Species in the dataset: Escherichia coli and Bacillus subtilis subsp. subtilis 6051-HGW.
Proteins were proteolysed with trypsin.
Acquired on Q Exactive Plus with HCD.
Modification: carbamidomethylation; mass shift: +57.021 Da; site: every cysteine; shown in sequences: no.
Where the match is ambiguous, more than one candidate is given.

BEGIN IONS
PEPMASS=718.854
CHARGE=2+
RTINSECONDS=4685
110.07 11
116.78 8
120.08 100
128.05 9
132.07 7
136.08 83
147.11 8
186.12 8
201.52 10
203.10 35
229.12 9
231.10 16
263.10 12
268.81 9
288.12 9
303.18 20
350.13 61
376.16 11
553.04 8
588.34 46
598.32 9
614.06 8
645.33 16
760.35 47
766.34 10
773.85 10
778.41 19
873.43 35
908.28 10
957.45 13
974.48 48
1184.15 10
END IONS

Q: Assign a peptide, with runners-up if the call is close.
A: GEYLTIDLNDQR
Estimated confidence: 99%

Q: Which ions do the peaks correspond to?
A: [(136.08, "immonium Y"), (229.12, "int(ID)"), (303.18, "y2"), (350.13, "b3"), (645.33, "y5"), (760.35, "y6"), (873.43, "y7"), (957.45, "y8-NH3"), (974.48, "y8")]

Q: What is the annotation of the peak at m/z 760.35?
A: That peak, m/z 760.35, is y6: the last 6 residues (DLNDQR), charge 1+.

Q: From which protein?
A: Immunity protein YokJ (yokJ, O31997, Bacillus subtilis), residues 94 to 105.

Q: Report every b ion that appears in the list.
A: b3.